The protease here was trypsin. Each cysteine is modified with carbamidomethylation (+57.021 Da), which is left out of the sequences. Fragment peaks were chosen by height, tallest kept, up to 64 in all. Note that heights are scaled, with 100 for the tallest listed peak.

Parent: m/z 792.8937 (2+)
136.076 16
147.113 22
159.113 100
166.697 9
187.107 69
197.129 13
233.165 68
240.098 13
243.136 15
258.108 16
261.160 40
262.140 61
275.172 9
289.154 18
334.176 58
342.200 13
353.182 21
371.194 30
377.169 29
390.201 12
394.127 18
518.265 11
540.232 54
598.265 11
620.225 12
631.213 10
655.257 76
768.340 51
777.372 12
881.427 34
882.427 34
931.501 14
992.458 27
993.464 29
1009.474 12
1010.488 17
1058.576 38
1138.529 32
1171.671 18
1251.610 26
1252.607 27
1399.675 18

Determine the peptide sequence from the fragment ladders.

The precursor has m/z 792.8937 and charge 2+, which gives a neutral mass of 1583.773 Da.

y-ion ladder, read starting at the C-terminus, from H2O plus a proton (19.018):
y1 147.113: +128.095 = K
y2 262.140: +115.027 = D
y3 377.169: +115.029 = D
y4 540.232: +163.063 = Y
y5 655.257: +115.025 = D
y6 768.340: +113.083 = L/I
y7 881.427: +113.087 = L/I
y8 1009.474: +128.047 = Q
y9 1138.529: +129.055 = E
y10 1251.610: +113.081 = L/I
Mass difference, last y ion to MH+: 333.17 = a gap, left open

For the b series, read from the N-terminus and start from a proton (1.007):
b2 187.107: +186.100 = a gap consistent with S + V
b3 334.176: +147.069 = F

What the steps support is (186.100 Da)FLEQLLDYDDK; they leave the rest open. Each L may be isoleucine.

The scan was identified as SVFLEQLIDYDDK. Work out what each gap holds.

186.100: SV, 186.100 by calculation
The peptide's calculated mass is 1583.772 Da.

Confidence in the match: near certain
Identified fragments: 136.08 -> immonium Y | 147.11 -> y1+ | 159.11 -> a2+ | 187.11 -> b2+ | 233.17 -> internal FL-CO | 240.10 -> internal EQ-H2O | 243.14 -> internal LE | 258.11 -> internal EQ | 261.16 -> internal FL | 262.14 -> y2+ | 334.18 -> b3+ | 342.20 -> internal LID | 353.18 -> internal LEQ-H2O | 371.19 -> internal LEQ | 377.17 -> y3+ | 390.20 -> internal FLE | 394.13 -> internal DYD | 540.23 -> y4+ | 655.26 -> y5+ | 768.34 -> y6+ | 881.43 -> y7+ | 882.43 -> y7+ M+1 | 992.46 -> y8-NH3+ | 993.46 -> y8-NH3+ M+1 | 1009.47 -> y8+ | 1138.53 -> y9+ | 1251.61 -> y10+ | 1252.61 -> y10+ M+1